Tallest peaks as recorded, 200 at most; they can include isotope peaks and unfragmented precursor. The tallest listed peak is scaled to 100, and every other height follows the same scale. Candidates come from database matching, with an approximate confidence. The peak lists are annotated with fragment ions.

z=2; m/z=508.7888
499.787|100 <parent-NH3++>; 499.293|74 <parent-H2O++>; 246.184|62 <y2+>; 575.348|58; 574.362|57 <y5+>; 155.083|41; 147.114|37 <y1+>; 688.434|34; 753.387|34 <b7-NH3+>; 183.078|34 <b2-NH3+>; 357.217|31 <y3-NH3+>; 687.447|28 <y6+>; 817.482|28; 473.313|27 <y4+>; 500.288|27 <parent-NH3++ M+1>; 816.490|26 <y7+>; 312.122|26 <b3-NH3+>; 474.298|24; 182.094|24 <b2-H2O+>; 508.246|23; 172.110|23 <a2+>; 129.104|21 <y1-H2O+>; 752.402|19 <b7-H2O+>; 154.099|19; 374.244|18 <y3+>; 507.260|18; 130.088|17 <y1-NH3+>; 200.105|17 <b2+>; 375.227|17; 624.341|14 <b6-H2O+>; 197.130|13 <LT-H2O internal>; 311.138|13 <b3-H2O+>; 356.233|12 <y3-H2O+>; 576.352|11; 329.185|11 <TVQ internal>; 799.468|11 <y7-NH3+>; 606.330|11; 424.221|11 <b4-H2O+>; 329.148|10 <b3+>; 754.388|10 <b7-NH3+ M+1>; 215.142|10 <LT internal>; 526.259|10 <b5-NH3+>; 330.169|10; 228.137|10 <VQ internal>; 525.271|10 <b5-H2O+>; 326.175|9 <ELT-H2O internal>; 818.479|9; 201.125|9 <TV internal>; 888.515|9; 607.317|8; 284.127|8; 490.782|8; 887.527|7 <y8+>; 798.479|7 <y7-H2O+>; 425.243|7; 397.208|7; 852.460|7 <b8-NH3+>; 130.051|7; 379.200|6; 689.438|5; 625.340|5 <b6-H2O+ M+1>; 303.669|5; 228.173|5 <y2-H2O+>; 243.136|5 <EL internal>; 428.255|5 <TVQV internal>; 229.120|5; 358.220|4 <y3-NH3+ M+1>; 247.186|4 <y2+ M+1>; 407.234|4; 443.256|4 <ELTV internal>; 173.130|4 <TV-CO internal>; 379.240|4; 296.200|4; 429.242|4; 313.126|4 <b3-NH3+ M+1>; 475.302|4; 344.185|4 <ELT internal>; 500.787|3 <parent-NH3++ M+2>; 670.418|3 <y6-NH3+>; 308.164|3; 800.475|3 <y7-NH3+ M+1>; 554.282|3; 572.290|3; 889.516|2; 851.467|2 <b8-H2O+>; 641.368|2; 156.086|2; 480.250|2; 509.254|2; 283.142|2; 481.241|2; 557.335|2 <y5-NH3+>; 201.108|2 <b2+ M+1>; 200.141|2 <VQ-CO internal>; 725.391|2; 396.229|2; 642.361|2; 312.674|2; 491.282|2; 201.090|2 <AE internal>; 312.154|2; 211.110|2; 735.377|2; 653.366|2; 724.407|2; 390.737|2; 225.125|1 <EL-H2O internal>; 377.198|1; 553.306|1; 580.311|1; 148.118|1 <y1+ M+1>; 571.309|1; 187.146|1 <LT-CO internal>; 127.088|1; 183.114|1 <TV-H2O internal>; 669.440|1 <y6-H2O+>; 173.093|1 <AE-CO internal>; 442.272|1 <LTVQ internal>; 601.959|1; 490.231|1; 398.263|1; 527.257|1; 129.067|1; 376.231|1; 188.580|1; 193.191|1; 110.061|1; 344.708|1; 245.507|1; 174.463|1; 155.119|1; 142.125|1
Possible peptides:
1. QAELTVQVK at M+1 - probable
Modifications: none | Molecular formula: C44H78N12O15 | Theoretical neutral mass: 1014.5710 Da | Share of listed intensity explained: 68% | From protein: Poliovirus receptor (PVR, P15151) | Observed mass: 1015.563 Da (M+1 peak) | Order not shown by the fragments: none

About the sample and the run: The sample derives from Homo sapiens. Proteins were cut into peptides with trypsin. The method of fragmentation was HCD.